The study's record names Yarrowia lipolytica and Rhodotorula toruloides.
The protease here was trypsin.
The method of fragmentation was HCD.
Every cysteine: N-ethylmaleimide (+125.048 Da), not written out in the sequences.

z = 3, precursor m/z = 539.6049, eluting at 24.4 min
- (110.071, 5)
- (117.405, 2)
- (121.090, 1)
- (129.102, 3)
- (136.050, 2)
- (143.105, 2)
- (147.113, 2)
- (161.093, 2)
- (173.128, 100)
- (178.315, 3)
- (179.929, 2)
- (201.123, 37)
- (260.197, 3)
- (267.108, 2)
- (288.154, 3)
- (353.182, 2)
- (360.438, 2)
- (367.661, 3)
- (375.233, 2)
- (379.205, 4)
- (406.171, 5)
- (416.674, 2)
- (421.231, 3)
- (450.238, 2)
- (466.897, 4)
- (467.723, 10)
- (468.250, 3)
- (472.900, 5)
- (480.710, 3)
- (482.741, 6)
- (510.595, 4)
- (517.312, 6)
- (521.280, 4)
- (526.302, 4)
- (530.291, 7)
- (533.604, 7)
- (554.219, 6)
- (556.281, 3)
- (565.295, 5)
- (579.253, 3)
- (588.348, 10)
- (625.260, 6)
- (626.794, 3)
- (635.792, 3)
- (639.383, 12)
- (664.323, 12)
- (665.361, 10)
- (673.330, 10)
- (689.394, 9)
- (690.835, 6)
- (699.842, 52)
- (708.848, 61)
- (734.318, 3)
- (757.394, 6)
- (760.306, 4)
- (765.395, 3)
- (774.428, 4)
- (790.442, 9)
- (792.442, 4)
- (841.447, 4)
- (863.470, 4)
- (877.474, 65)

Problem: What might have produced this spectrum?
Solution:
1) SLASEHEAH(+15.99)LEHIK (90%)

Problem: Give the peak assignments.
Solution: 110.071: immonium H | 129.102: y1-H2O | 147.113: y1 | 173.128: a2 | 201.123: b2 | 260.197: y2 | 267.108: int EH | 472.900: y12 3+ | 480.710: b9-H2O 2+ | 510.595: y13 3+ | 526.302: y4 | 533.604: p-H2O 3+ | 556.281: y9-H2O 2+ | 565.295: y9 2+ | 639.383: y5 | 664.323: y11-H2O 2+ | 673.330: y11 2+ | 699.842: y12-H2O 2+ | 708.848: y12 2+ | 765.395: y13 2+ | 774.428: y6-H2O | 792.442: y6 | 863.470: y7